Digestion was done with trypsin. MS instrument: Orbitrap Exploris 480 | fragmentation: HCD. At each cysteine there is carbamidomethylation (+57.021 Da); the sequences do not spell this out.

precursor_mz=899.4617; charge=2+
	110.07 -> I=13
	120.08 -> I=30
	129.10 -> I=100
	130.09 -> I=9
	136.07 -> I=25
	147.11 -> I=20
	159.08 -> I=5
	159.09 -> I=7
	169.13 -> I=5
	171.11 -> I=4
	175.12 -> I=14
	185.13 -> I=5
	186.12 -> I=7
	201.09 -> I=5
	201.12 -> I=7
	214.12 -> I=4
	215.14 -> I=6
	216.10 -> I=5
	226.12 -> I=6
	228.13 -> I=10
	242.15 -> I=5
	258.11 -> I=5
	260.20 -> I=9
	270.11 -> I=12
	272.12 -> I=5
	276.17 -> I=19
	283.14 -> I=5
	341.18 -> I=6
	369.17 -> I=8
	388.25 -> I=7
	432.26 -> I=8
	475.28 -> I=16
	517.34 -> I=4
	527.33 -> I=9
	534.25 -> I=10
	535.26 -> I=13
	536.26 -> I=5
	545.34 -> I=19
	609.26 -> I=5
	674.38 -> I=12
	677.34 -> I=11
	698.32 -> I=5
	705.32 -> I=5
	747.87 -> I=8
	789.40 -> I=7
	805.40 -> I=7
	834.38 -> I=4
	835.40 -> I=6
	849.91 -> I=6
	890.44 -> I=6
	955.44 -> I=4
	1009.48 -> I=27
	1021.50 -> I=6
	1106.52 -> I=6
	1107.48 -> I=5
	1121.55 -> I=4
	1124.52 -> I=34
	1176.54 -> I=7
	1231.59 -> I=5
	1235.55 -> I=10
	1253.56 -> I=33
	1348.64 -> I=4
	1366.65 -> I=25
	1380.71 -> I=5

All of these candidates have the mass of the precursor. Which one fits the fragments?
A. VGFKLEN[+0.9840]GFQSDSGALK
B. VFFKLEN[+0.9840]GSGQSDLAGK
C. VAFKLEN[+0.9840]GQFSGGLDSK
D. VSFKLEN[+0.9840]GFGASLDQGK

VGFKLEN[+0.9840]GFQSDSGALK, listed as A. b and y ions matched in the spectrum: 17 for A, 3 for B, 3 for C and 2 for D.

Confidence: high, 90%
Interpreted peaks:
y1 147.11
y2 260.20
y4 388.25
y5 475.28
y7 677.34
y8 805.40
y10 1009.48
y11 1124.52
y12 1253.56
y13 1366.65
y14^2 747.87
y16^2 849.91
b4 432.26
b5 545.34
b6 674.38
b7 789.40
b10 1121.55
y1-17 130.09
y11-17 1107.48
y12-18 1235.55
y13-18 1348.64
b5-18 527.33
a2 129.10
a3 276.17
a5 517.34
prec-18^2 890.44
internal AL 185.13
internal QS 216.10
internal GAL 242.15
imm. F 120.08